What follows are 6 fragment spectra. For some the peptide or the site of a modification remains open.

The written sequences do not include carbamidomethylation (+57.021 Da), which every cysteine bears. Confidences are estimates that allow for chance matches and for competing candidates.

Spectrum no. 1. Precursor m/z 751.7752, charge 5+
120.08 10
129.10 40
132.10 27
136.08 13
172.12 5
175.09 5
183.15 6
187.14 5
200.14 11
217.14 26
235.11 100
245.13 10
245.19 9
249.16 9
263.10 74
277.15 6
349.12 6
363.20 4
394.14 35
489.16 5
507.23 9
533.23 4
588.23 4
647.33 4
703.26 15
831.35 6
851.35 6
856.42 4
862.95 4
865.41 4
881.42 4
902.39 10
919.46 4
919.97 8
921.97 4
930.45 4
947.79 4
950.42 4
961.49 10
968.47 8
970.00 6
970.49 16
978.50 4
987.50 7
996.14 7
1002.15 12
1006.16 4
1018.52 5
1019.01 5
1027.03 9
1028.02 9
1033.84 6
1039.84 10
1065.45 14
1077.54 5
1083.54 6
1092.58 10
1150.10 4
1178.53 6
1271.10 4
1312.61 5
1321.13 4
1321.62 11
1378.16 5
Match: DFMLYAKPCCAVDPIENEEDRKKAVSNIN[Deamidated]TLL (very low, 25%); alternatively DFMLYAKPCCAVDPIENEEDRKKAVSN[Deamidated]INTLL (very low, 25%); alternatively DFMLYAKPCCAVDPIEN[Deamidated]EEDRKKAVSNINTLL (very low, 25%)
The doubt is over which residue is modified.
Peak annotations for the first candidate:
120.08 10 imm. F
129.10 40 unassigned
132.10 27 y1
136.08 13 imm. Y
172.12 5 unassigned
175.09 5 unassigned
183.15 6 unassigned
187.14 5 unassigned
200.14 11 int. AK
217.14 26 int. ML-CO
235.11 100 a2
245.13 10 int. ML
245.19 9 y2
249.16 9 int. LY-CO
263.10 74 b2
277.15 6 int. LY
349.12 6 unassigned
363.20 4 int. YAK
394.14 35 b3
489.16 5 int. PCCA
507.23 9 b4
533.23 4 unassigned
588.23 4 int. PCCAV
647.33 4 unassigned
703.26 15 int. PCCAVD
831.35 6 unassigned
851.35 6 unassigned
856.42 4 unassigned
862.95 4 unassigned
865.41 4 unassigned
881.42 4 unassigned
902.39 10 unassigned
919.46 4 unassigned
919.97 8 unassigned
921.97 4 unassigned
930.45 4 y24³⁺
947.79 4 unassigned
950.42 4 unassigned
961.49 10 unassigned
968.47 8 unassigned
970.00 6 unassigned
970.49 16 unassigned
978.50 4 y17-H2O²⁺
987.50 7 y17²⁺
996.14 7 unassigned
1002.15 12 unassigned
1006.16 4 unassigned
1018.52 5 unassigned
1019.01 5 unassigned
1027.03 9 unassigned
1028.02 9 unassigned
1033.84 6 unassigned
1039.84 10 unassigned
1065.45 14 unassigned
1077.54 5 unassigned
1083.54 6 y28³⁺
1092.58 10 y19²⁺
1150.10 4 y20²⁺
1178.53 6 unassigned
1271.10 4 unassigned
1312.61 5 unassigned
1321.13 4 unassigned
1321.62 11 unassigned
1378.16 5 unassigned

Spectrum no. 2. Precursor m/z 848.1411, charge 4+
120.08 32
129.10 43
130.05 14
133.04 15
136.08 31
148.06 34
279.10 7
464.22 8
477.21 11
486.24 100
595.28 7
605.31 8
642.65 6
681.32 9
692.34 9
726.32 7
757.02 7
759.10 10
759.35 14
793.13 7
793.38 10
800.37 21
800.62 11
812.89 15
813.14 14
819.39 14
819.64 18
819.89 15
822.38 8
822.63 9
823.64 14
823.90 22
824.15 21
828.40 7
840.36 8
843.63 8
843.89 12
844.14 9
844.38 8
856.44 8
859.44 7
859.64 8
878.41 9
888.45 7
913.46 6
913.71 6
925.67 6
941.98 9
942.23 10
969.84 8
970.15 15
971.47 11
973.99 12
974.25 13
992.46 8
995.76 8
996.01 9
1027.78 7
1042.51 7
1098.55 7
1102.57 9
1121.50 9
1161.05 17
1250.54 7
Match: DS[Phospho]NSRRATTPLYHGFKEVEENWSKHFSS (very low, 30%); alternatively DSNSRRATT[Phospho]PLYHGFKEVEENWSKHFSS (very low, 25%); alternatively DSNS[Phospho]RRATTPLYHGFKEVEENWSKHFSS (very low, 25%); alternatively DSNSRRAT[Phospho]TPLYHGFKEVEENWSKHFSS (very low, 10%)
The doubt is over which residue is modified.
Peak annotations for the first candidate:
120.08 32 imm. F
129.10 43 unassigned
130.05 14 unassigned
133.04 15 unassigned
136.08 31 imm. Y
148.06 34 unassigned
279.10 7 unassigned
464.22 8 unassigned
477.21 11 y4
486.24 100 b9-H3PO4²⁺
595.28 7 b15³⁺
605.31 8 y5
642.65 6 unassigned
681.32 9 unassigned
692.34 9 y6
726.32 7 unassigned
757.02 7 b19³⁺
759.10 10 unassigned
759.35 14 unassigned
793.13 7 unassigned
793.38 10 unassigned
800.37 21 unassigned
800.62 11 unassigned
812.89 15 unassigned
813.14 14 unassigned
819.39 14 unassigned
819.64 18 unassigned
819.89 15 unassigned
822.38 8 unassigned
822.63 9 unassigned
823.64 14 p-H3PO4⁴⁺
823.90 22 p-H3PO4⁴⁺+i
824.15 21 p-H3PO4⁴⁺+2i
828.40 7 unassigned
840.36 8 unassigned
843.63 8 p-H2O⁴⁺
843.89 12 p-NH3⁴⁺
844.14 9 p-NH3⁴⁺+i
844.38 8 unassigned
856.44 8 unassigned
859.44 7 unassigned
859.64 8 unassigned
878.41 9 y7
888.45 7 unassigned
913.46 6 unassigned
913.71 6 unassigned
925.67 6 unassigned
941.98 9 unassigned
942.23 10 unassigned
969.84 8 unassigned
970.15 15 unassigned
971.47 11 b9-H3PO4
973.99 12 unassigned
974.25 13 unassigned
992.46 8 y8
995.76 8 unassigned
996.01 9 unassigned
1027.78 7 unassigned
1042.51 7 unassigned
1098.55 7 unassigned
1102.57 9 unassigned
1121.50 9 y9
1161.05 17 y19²⁺
1250.54 7 y10

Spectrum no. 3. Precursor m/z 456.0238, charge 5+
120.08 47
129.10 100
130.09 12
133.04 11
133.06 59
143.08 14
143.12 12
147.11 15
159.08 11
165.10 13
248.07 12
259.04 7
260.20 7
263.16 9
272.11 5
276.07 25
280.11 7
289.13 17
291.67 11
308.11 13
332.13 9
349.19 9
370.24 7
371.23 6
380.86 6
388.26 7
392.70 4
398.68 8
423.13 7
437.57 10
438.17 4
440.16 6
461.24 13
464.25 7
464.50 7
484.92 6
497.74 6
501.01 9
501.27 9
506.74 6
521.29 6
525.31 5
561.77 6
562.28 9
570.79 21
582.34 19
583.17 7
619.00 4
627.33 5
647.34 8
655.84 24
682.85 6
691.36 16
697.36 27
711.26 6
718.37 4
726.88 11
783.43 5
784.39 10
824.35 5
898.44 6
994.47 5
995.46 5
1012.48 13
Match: DCFCKIAAGIKNNSN[Deamidated]GHQLK (high, 99%)
Formula: C95H154N30O31S2 | Precursor mass error: -0.5 ppm | Stretches of unproven order: D1-C2
Peak annotations:
120.08 47 imm. F
129.10 100 y1-H2O
130.09 12 y1-NH3
133.04 11 imm. C(cam)
133.06 59 unassigned
143.08 14 int. AA
143.12 12 unassigned
147.11 15 y1
159.08 11 unassigned
165.10 13 unassigned
248.07 12 a2
259.04 7 unassigned
260.20 7 y2
263.16 9 y4²⁺
272.11 5 unassigned
276.07 25 b2
280.11 7 int. CF-CO
289.13 17 int. CK
291.67 11 y5²⁺
308.11 13 int. CF
332.13 9 unassigned
349.19 9 y6²⁺
370.24 7 y3-H2O
371.23 6 y3-NH3
380.86 6 y10³⁺
388.26 7 y3
392.70 4 y7²⁺
398.68 8 unassigned
423.13 7 b3
437.57 10 y12³⁺
438.17 4 int. N[Deamidated]GHQ
440.16 6 unassigned
461.24 13 y13³⁺
464.25 7 unassigned
464.50 7 unassigned
484.92 6 y14³⁺
497.74 6 y9-H2O²⁺
501.01 9 unassigned
501.27 9 unassigned
506.74 6 y9²⁺
521.29 6 unassigned
525.31 5 y4
561.77 6 unassigned
562.28 9 y10-NH3²⁺
570.79 21 y10²⁺
582.34 19 y5
583.17 7 b4
619.00 4 unassigned
627.33 5 y11²⁺
647.34 8 y12-NH3²⁺
655.84 24 y12²⁺
682.85 6 y13-NH3²⁺
691.36 16 y13²⁺
697.36 27 y6
711.26 6 b5
718.37 4 y14-NH3²⁺
726.88 11 y14²⁺
783.43 5 y15²⁺
784.39 10 y7
824.35 5 b6
898.44 6 y8
994.47 5 y9-H2O
995.46 5 y9-NH3
1012.48 13 y9

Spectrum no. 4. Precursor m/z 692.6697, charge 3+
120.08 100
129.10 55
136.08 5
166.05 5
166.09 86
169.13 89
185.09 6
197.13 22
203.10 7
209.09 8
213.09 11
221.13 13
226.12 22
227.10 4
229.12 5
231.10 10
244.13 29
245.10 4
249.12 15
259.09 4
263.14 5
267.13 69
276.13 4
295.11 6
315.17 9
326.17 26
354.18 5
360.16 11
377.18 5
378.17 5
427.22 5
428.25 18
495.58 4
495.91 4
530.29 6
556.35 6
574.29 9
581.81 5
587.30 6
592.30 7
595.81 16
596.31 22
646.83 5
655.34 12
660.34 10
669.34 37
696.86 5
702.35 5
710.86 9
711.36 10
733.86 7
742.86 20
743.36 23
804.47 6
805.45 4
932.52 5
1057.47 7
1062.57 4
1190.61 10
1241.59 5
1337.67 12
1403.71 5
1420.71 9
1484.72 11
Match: DKALKTFQEEFM[Oxidation]PVETF (high, 99%)
Formula: C95H142N20O30S | Precursor mass error: -2.3 ppm | Stretches of unproven order: D1-K2, T6-F7, P13-E15
Peak annotations:
120.08 100 imm. F
129.10 55 unassigned
136.08 5 unassigned
166.05 5 unassigned
166.09 86 y1
169.13 89 int. PV-CO
185.09 6 unassigned
197.13 22 int. PV
203.10 7 int. ET-CO
209.09 8 unassigned
213.09 11 int. ET-H2O
221.13 13 unassigned
226.12 22 b2-H2O
227.10 4 b2-NH3
229.12 5 int. VE
231.10 10 int. ET
244.13 29 b2
245.10 4 int. M[Oxidation]P
249.12 15 y2-H2O
259.09 4 int. EE
263.14 5 unassigned
267.13 69 y2
276.13 4 int. FQ
295.11 6 int. FM[Oxidation]
315.17 9 b3
326.17 26 int. PVE
354.18 5 unassigned
360.16 11 unassigned
377.18 5 int. TFQ
378.17 5 y3-H2O
427.22 5 int. PVET
428.25 18 b4
495.58 4 unassigned
495.91 4 unassigned
530.29 6 unassigned
556.35 6 b5
574.29 9 y5-H2O
581.81 5 unassigned
587.30 6 b10-NH3²⁺
592.30 7 y5
595.81 16 b10²⁺
596.31 22 b10²⁺+i
646.83 5 unassigned
655.34 12 unassigned
660.34 10 b11-H2O²⁺
669.34 37 b11²⁺
696.86 5 unassigned
702.35 5 unassigned
710.86 9 unassigned
711.36 10 unassigned
733.86 7 b12-H2O²⁺
742.86 20 b12²⁺
743.36 23 b12²⁺+i
804.47 6 b7
805.45 4 unassigned
932.52 5 b8
1057.47 7 unassigned
1062.57 4 unassigned
1190.61 10 b10
1241.59 5 unassigned
1337.67 12 b11
1403.71 5 unassigned
1420.71 9 b12-CH4SO
1484.72 11 b12

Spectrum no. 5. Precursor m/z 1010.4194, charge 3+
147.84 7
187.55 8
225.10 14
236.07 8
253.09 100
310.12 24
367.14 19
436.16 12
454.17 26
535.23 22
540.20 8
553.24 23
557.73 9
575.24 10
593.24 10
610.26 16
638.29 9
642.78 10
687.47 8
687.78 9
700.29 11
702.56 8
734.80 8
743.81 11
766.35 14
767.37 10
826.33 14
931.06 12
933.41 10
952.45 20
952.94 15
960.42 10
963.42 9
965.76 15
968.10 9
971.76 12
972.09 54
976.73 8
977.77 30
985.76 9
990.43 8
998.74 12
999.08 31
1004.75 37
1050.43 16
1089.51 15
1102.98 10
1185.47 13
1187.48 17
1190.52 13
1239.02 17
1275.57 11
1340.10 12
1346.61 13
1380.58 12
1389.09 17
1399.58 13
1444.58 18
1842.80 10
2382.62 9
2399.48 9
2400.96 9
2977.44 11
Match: DHGGSVGSESGGSAVDSVAGEHSVSGRSS[Phospho]AYG (low, 40%); alternatively DHGGSVGSESGGSAVDSVAGEHSVSGRS[Phospho]SAYG (very low, 30%); alternatively DHGGSVGSESGGSAVDSVAGEHSVS[Phospho]GRSSAYG (very low, 20%)
The doubt is over which residue is modified.
Peak annotations for the first candidate:
147.84 7 unassigned
187.55 8 unassigned
225.10 14 a2
236.07 8 unassigned
253.09 100 b2
310.12 24 b3
367.14 19 b4
436.16 12 b5-H2O
454.17 26 b5
535.23 22 b6-H2O
540.20 8 unassigned
553.24 23 b6
557.73 9 b13²⁺
575.24 10 unassigned
593.24 10 b14²⁺
610.26 16 b7
638.29 9 y13-H3PO4²⁺
642.78 10 b15²⁺
687.47 8 unassigned
687.78 9 unassigned
700.29 11 b16²⁺
702.56 8 unassigned
734.80 8 b17-H2O²⁺
743.81 11 b17²⁺
766.35 14 y8-H3PO4
767.37 10 unassigned
826.33 14 b9
931.06 12 unassigned
933.41 10 unassigned
952.45 20 y10-H3PO4
952.94 15 y20-H3PO4²⁺
960.42 10 unassigned
963.42 9 unassigned
965.76 15 unassigned
968.10 9 unassigned
971.76 12 unassigned
972.09 54 unassigned
976.73 8 unassigned
977.77 30 p-H3PO4³⁺
985.76 9 unassigned
990.43 8 b22²⁺
998.74 12 unassigned
999.08 31 unassigned
1004.75 37 p-NH3³⁺
1050.43 16 y10
1089.51 15 y11-H3PO4
1102.98 10 unassigned
1185.47 13 b14
1187.48 17 y11
1190.52 13 unassigned
1239.02 17 y26²⁺
1275.57 11 y13-H3PO4
1340.10 12 y30-H3PO4²⁺
1346.61 13 y14-H3PO4
1380.58 12 y30-NH3²⁺
1389.09 17 y30²⁺
1399.58 13 b16
1444.58 18 y14
1842.80 10 b21
2382.62 9 unassigned
2399.48 9 unassigned
2400.96 9 unassigned
2977.44 11 unassigned

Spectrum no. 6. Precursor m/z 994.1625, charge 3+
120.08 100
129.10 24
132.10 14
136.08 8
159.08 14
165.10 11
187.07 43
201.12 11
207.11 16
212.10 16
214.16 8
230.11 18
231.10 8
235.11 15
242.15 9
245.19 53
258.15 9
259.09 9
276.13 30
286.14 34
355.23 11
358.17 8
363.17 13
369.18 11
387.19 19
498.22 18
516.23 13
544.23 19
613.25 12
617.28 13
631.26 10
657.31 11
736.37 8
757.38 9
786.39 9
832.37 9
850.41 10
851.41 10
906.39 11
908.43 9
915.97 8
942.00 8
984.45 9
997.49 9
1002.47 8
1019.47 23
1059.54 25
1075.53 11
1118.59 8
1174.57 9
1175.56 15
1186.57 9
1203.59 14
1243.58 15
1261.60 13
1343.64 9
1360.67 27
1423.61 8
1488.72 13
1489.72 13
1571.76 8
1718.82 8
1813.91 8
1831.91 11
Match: DAVTETNTKVDSVQTQLN[Deamidated]GLEESFQLL (low, 60%); alternatively DAVTETNTKVDSVQTQLNGLEESFQLL via the M+1 peak (very low, 20%); alternatively DAVTETNTKVDSVQTQ[Deamidated]LNGLEESFQLL (very low, 15%)
Peak annotations for the first candidate:
120.08 100 imm. F
129.10 24 unassigned
132.10 14 y1
136.08 8 unassigned
159.08 14 a2
165.10 11 unassigned
187.07 43 b2
201.12 11 int. VT
207.11 16 int. SF-CO
212.10 16 int. QT-H2O
214.16 8 int. QL-CO
230.11 18 int. QT
231.10 8 int. TE
235.11 15 int. SF
242.15 9 int. QL
245.19 53 y2
258.15 9 a3
259.09 9 int. EE
276.13 30 int. FQ
286.14 34 b3
355.23 11 y3-H2O
358.17 8 int. QTQ
363.17 13 int. SFQ
369.18 11 b4-H2O
387.19 19 b4
498.22 18 b5-H2O
516.23 13 b5
544.23 19 unassigned
613.25 12 unassigned
617.28 13 b6
631.26 10 unassigned
657.31 11 unassigned
736.37 8 unassigned
757.38 9 unassigned
786.39 9 b15-H2O²⁺
832.37 9 b8
850.41 10 b16-H2O²⁺
851.41 10 unassigned
906.39 11 unassigned
908.43 9 unassigned
915.97 8 b17²⁺
942.00 8 unassigned
984.45 9 unassigned
997.49 9 unassigned
1002.47 8 unassigned
1019.47 23 unassigned
1059.54 25 b10
1075.53 11 unassigned
1118.59 8 unassigned
1174.57 9 b11
1175.56 15 unassigned
1186.57 9 unassigned
1203.59 14 unassigned
1243.58 15 b12-H2O
1261.60 13 b12
1343.64 9 b13-NH3
1360.67 27 b13
1423.61 8 unassigned
1488.72 13 b14
1489.72 13 b14+i
1571.76 8 b15-H2O
1718.82 8 unassigned
1813.91 8 unassigned
1831.91 11 unassigned

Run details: The peptides result from digestion with Asp-N. Instrument used: Orbitrap Exploris 480. Fragmentation used: HCD.